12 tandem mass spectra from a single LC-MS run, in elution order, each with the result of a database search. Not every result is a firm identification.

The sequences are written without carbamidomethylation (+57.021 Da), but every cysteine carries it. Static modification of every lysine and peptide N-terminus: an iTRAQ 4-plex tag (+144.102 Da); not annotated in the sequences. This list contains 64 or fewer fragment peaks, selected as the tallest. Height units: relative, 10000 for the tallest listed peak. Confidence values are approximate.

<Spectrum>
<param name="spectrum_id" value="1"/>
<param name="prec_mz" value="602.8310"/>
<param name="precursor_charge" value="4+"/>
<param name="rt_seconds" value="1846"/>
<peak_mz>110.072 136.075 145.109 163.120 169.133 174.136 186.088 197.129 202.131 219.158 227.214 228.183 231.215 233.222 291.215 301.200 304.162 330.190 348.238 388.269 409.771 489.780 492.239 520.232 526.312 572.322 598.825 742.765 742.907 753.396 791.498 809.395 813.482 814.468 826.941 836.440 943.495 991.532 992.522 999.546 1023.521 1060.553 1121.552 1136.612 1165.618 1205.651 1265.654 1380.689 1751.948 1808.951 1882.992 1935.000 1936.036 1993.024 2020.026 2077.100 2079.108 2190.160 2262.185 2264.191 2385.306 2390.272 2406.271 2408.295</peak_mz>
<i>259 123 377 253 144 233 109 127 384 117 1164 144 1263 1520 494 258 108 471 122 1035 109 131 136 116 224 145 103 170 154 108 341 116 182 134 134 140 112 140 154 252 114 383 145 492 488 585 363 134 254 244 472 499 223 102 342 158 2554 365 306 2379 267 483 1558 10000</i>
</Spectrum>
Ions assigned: no assignments
Putative peptide: unknown

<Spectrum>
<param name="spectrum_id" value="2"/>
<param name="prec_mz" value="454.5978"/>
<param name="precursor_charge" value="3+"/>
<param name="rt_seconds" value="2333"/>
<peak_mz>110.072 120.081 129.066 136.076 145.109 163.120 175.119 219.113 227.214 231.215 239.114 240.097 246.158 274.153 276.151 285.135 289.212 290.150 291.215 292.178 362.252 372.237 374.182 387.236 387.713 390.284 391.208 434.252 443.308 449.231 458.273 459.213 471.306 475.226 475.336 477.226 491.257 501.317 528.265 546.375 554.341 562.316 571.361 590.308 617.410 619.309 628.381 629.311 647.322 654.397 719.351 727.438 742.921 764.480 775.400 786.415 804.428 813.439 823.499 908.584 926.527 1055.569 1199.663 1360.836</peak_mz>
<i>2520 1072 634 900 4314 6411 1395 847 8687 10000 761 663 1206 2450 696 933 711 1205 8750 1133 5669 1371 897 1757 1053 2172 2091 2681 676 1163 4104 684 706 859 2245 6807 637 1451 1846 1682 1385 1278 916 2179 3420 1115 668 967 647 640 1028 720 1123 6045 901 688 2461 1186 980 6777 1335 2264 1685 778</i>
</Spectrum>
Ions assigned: y1 (175.119); y4 (491.257); y5 (619.309); b2 (372.237); b3 (471.306); b4-H2O (554.341); a3 (443.308); whole tag (145.109)
Putative peptide: LNVTAVQTQSR picked at isotope +1 (40%)

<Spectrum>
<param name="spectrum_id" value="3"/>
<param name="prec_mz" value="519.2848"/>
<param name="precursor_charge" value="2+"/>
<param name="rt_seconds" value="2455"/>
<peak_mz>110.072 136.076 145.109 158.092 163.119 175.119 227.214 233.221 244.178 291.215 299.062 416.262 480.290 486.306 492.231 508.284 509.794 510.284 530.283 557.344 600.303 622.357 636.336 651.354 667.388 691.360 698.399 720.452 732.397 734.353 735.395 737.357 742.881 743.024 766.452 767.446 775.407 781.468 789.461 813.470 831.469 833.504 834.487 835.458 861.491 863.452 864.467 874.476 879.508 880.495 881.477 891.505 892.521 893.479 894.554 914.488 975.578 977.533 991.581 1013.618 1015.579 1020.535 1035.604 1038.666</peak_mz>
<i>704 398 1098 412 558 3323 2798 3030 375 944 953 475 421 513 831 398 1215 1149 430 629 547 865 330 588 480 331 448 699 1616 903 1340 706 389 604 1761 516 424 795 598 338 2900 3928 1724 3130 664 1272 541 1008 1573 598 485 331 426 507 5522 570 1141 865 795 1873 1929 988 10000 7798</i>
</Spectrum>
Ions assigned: no assignments
Putative peptide: not identified

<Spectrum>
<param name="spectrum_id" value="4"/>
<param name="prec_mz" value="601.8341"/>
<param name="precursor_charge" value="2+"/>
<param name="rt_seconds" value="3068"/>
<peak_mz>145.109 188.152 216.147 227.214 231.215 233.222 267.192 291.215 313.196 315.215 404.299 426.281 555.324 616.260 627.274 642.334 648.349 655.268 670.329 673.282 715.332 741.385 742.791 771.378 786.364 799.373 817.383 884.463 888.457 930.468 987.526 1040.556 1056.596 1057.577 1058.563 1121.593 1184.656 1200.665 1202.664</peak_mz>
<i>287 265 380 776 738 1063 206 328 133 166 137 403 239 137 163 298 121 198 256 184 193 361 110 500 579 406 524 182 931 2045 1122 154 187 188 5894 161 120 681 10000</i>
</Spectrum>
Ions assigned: y1 (291.215); y2 (404.299); y5 (741.385); y6 (888.457); y7 (987.526); b1 (216.147); b2 (315.215); b5 (670.329); b6 (799.373); a1 (188.152); a5 (642.334); a6 (771.378); parent (1202.664); whole tag (145.109)
Putative peptide: AVFGEELK with a sodium ion in place of a proton (+21.982 Da); the site is not settled (40%)

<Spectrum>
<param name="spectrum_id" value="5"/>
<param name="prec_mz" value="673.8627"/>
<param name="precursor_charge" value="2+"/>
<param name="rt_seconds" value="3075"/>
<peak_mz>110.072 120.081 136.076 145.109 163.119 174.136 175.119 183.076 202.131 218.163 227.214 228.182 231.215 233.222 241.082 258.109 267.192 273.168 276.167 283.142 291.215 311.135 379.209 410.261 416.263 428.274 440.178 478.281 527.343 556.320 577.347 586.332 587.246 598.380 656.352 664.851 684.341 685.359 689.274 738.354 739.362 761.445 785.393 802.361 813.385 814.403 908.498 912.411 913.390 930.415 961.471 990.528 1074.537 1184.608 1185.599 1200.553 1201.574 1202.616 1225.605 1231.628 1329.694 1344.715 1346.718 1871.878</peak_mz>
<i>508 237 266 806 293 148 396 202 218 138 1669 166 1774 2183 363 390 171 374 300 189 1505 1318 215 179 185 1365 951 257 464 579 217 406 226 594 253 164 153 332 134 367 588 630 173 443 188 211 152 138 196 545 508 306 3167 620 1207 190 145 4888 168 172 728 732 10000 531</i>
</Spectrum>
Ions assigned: y1 (291.215); y6 (814.403); y7 (961.471); y8 (1074.537); b1 (273.168); b4 (684.341); b5 (813.385); a4 (656.352); a5 (785.393); parent-H2O++ (664.851); parent (1346.718); imm. F (120.081); whole tag (145.109)
Putative peptide: QLFEEVGSK, carrying a sodium ion in place of a proton (+21.982 Da) at an undetermined site (40%)

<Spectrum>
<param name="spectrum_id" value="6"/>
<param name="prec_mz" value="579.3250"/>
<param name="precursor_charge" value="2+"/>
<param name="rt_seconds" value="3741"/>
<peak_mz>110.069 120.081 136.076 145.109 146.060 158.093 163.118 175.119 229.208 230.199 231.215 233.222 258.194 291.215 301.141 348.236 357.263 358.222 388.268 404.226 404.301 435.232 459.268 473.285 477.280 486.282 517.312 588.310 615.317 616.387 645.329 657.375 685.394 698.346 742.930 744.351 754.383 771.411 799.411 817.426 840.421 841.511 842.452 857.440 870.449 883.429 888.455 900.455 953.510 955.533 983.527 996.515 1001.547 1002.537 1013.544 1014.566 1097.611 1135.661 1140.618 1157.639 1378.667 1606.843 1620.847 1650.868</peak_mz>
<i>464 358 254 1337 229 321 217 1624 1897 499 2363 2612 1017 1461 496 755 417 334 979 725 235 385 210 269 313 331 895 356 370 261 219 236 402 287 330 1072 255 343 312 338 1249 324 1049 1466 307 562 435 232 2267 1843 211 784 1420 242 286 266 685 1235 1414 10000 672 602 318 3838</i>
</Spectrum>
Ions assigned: y1 (175.119); y4 (473.285); y7 (900.455); b1 (258.194); b5 (799.411); b6 (870.449); b7 (983.527); y1-NH3 (158.093); y7-NH3 (883.429); a1 (230.199); a5 (771.411); a6 (842.452); a7 (955.533); parent (1157.639); imm. Y (136.076); whole tag (145.109)
Putative peptide: LYIENALR plus a sodium ion in place of a proton (+21.982 Da), site not determined (40%)

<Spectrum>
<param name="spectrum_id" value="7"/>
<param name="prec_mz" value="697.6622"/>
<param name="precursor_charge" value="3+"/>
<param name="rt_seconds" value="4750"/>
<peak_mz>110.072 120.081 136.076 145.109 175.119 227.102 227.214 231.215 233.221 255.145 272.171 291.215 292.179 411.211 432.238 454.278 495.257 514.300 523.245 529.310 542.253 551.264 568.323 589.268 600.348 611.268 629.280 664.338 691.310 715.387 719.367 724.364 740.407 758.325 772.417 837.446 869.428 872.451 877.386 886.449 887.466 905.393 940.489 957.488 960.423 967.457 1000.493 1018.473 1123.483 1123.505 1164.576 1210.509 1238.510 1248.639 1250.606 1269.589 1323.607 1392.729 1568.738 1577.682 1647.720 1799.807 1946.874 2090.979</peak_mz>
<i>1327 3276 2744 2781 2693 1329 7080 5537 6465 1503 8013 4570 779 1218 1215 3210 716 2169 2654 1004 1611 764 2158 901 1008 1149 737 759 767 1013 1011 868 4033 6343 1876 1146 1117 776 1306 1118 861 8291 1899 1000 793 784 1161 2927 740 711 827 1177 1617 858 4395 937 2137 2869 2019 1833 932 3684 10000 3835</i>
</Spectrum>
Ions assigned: no assignments
Putative peptide: unassigned

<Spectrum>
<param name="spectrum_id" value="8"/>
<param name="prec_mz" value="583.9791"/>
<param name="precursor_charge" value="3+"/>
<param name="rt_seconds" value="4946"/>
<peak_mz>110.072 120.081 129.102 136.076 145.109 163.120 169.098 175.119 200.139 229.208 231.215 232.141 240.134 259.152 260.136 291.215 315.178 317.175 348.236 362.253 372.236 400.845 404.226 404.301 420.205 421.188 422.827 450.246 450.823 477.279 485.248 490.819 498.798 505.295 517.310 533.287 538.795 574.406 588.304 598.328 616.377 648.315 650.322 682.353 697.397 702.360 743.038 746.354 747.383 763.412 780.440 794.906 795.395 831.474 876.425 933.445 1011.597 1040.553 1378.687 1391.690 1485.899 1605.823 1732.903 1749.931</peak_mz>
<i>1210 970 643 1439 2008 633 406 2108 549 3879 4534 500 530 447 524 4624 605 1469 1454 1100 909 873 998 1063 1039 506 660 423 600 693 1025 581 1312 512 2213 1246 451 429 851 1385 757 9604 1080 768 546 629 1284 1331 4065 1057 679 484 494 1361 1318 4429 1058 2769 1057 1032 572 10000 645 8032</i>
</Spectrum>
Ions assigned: no assignments
Putative peptide: unidentified

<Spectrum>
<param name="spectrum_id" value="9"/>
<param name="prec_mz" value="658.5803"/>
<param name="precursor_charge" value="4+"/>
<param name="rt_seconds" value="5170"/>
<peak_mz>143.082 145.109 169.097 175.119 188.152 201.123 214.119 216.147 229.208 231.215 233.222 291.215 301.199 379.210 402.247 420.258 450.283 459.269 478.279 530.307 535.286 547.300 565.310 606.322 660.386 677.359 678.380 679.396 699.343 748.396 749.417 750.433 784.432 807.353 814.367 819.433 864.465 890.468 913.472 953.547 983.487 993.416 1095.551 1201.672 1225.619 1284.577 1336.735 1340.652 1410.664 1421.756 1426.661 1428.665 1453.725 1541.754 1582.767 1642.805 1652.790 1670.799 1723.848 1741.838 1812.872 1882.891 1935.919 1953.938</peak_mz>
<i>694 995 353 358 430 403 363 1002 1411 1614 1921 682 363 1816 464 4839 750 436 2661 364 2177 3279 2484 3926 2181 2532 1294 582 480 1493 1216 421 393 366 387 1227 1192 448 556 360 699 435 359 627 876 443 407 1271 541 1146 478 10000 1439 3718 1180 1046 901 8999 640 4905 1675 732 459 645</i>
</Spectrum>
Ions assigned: y2 (420.258); y3 (535.286); y4 (606.322); y5 (677.359); y6 (748.396); y7 (819.433); y8 (890.468); y11 (1225.619); y12 (1340.652); y13 (1453.725); y14 (1582.767); y17 (1882.891); b1 (216.147); b2 (379.210); b3 (478.279); b4 (565.310); b7 (864.465); b14 (1670.799); b15 (1741.838); b16 (1812.872); y2-H2O (402.247); y18-H2O (1935.919); b4-H2O (547.300); b5-H2O (660.386); b14-H2O (1652.790); a1 (188.152); a3 (450.283); a14 (1642.805); int. AA (143.082); int. SL (201.123); int. AAA (214.119); int. ADK (459.269); int. AADK (530.307); whole tag (145.109)
Putative peptide: AYVSLADGQELDLEAAAAAADKE, carrying a sodium ion in place of a proton (+21.982 Da) at an undetermined site (90%)

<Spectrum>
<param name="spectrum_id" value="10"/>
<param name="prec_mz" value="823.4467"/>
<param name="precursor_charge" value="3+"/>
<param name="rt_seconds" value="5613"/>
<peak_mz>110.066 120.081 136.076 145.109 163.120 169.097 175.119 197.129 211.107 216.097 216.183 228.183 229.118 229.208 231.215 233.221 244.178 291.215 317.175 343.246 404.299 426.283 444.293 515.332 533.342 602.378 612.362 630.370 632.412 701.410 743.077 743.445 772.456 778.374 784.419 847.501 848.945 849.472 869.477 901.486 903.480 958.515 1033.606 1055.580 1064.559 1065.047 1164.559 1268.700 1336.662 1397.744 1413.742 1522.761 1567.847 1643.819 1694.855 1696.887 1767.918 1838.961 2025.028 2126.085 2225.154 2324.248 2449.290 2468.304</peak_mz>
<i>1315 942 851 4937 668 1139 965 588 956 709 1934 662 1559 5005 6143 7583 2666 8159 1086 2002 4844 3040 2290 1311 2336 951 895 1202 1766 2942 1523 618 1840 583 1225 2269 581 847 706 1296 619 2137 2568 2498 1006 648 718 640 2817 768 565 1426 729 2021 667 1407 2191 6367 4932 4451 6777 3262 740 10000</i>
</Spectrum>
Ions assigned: y1 (291.215); y2 (404.299); y3 (533.342); y4 (632.412); y6 (847.501); y8 (1033.606); y11 (1397.744); y13 (1567.847); y13++ (784.419); y14 (1696.887); y14++ (848.945); y15 (1767.918); y16 (1838.961); y17 (2025.028); y18 (2126.085); y19 (2225.154); b1 (244.178); b2 (343.246); b3 (444.293); b4 (630.370); b5 (701.410); b7 (901.486); b8 (958.515); b11 (1336.662); b13 (1522.761); y3-H2O (515.332); y5-NH3 (743.445); b3-H2O (426.283); b4-H2O (612.362); a1 (216.183); a4 (602.378); int. VE-H2O (211.107); int. SQ (216.097); int. VE (229.118); whole tag (145.109)
Putative peptide: VVTWAAEGLENVSVSQVELK with a sodium ion in place of a proton (+21.982 Da); the site is not settled (90%)

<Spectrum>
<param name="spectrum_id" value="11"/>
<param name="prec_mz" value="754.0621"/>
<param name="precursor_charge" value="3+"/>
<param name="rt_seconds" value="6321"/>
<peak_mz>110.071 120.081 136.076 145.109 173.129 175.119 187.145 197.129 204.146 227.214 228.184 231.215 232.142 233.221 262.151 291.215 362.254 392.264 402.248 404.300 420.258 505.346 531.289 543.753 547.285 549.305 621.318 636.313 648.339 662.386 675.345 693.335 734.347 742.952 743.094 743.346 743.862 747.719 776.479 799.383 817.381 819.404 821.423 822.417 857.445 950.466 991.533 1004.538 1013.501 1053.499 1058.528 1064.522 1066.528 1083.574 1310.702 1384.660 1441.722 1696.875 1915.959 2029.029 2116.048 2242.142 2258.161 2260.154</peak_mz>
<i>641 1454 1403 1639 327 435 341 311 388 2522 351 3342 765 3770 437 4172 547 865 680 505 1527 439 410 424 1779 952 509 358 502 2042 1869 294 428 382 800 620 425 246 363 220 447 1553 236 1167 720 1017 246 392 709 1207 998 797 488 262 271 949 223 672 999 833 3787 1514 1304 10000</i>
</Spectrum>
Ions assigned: no assignments
Putative peptide: unknown

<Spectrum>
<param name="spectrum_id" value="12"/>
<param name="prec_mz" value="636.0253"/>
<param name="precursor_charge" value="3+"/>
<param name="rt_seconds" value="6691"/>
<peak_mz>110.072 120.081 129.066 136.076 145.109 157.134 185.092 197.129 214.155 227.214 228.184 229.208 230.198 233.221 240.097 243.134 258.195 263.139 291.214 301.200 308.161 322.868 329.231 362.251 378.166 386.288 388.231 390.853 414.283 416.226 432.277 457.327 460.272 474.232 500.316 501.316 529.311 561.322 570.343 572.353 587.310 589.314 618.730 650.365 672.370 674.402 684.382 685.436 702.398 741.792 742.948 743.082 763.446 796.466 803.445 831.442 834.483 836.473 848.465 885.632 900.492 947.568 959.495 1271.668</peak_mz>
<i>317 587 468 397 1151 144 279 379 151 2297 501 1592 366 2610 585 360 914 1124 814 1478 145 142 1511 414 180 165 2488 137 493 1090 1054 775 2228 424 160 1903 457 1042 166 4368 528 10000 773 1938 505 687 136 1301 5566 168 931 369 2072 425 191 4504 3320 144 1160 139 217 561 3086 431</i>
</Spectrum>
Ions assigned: y2 (263.139); y3 (378.166); y4 (650.365); y5 (763.446); y6 (834.483); y7 (947.568); b1 (258.195); b2 (329.231); b3 (460.272); b4 (589.314); b5 (702.398); b6 (831.442); b7 (959.495); y8-H2O++ (529.311); b5-H2O (684.382); a1 (230.198); a3 (432.277); a4 (561.322); a5 (674.402); a6 (803.445); int. EL (243.134); int. LK (386.288); int. KD (388.231); int. ALK (457.327); int. LKD (501.316); int. ALKD (572.353); imm. F (120.081); whole tag (145.109)
Putative peptide: LAMELEQIALKDPF (99%)

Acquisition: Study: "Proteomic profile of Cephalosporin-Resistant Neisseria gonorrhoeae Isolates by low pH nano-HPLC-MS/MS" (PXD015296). Sample: Neisseria gonorrhoeae. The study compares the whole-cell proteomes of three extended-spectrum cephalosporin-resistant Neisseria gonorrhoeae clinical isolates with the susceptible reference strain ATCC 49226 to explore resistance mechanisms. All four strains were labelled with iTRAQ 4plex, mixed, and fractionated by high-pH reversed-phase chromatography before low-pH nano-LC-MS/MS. Sample details: material: cells; medium: GC agar; time: 20 h growth; extract: whole-cell lysate, tryptic peptides; itraq channels: reference strain ATCC 49226 (114) and three cephalosporin-resistant clinical isolates (115, 116, 117). The peptides result from digestion with trypsin. These spectra were measured on Q Exactive.